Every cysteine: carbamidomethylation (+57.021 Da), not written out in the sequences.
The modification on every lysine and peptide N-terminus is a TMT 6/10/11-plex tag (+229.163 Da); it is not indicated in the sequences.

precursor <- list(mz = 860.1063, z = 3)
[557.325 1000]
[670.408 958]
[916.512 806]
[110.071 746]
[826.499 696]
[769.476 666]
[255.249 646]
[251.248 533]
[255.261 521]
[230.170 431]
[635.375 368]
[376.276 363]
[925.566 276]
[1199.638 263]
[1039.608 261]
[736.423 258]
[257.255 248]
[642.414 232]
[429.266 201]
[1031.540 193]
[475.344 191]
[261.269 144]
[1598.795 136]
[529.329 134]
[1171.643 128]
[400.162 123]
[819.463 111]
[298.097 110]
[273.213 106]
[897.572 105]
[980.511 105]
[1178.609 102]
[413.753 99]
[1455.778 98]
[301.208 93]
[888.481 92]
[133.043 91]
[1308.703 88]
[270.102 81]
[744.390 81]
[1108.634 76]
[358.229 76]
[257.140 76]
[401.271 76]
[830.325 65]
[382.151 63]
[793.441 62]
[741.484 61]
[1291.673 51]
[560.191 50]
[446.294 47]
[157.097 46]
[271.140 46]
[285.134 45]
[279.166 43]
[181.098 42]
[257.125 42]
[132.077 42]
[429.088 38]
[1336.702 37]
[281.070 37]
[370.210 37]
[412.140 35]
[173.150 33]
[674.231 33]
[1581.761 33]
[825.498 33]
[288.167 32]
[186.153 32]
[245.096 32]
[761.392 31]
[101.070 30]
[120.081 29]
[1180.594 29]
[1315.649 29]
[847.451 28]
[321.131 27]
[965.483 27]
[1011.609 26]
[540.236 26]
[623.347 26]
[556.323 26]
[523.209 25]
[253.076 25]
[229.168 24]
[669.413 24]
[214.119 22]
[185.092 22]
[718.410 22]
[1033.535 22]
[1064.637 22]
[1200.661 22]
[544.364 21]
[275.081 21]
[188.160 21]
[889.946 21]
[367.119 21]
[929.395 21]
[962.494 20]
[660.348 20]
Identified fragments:
mz,ion
376.276,y1
475.344,y2
635.375,y3
736.423,y4
980.511,y6
301.208,b1
358.229,b2
429.266,b3
557.325,b4
670.408,b5
769.476,b6
826.499,b7
925.566,b8
1039.608,b9
1199.638,b10
1336.702,b11
1598.795,b13
718.410,y4-H2O
819.463,y5-CH4SO
916.512,y6-CH4SO
962.494,y6-H2O
1031.540,y7-CH4SO
1178.609,y8-CH4SO
1581.761,b13-NH3
273.213,a1
401.271,a3
529.329,a4
642.414,a5
741.484,a6
897.572,a8
1011.609,a9
1171.643,a10
1308.703,a11
157.097,VG internal
214.119,VN internal
245.096,PM(ox) internal
257.125,GAQ internal
257.140,HF-CO internal
270.102,CH-CO internal
271.140,GVN internal
275.081,NC internal
285.134,HF internal
298.097,CH internal
370.210,GAQI internal
400.162,HFD internal
412.140,NCH internal
560.191,CHFD internal
101.070,immonium Q
110.071,immonium H
120.081,immonium F
133.043,immonium C(cam)
230.170,cleaved tag
ID: AGAQIVGVNCHFDPM(ox)TCVK
Certainty: 0.99
PTMs: oxidation on M15; Formula: C105[13C]8H182N28[15N]2O32S3; Calculated monoisotopic mass: 2577.2908 Da; Precursor mass error: +2.4 ppm; Bond coverage: 16 of 18; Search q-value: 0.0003

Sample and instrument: The sample comes from Cyprinodon variegatus. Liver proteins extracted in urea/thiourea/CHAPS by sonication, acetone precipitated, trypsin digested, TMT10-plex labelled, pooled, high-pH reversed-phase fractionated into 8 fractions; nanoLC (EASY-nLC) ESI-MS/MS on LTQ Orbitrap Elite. Recorded for this sample: run type: fraction series; material: liver; sex: male; TMT mix: 5 ethinyl estradiol 100 ng/L pools and 5 solvent control (DMSO) pools; time: 7 days exposure. The protease used was trypsin. The instrument in this experiment was LTQ Orbitrap Elite.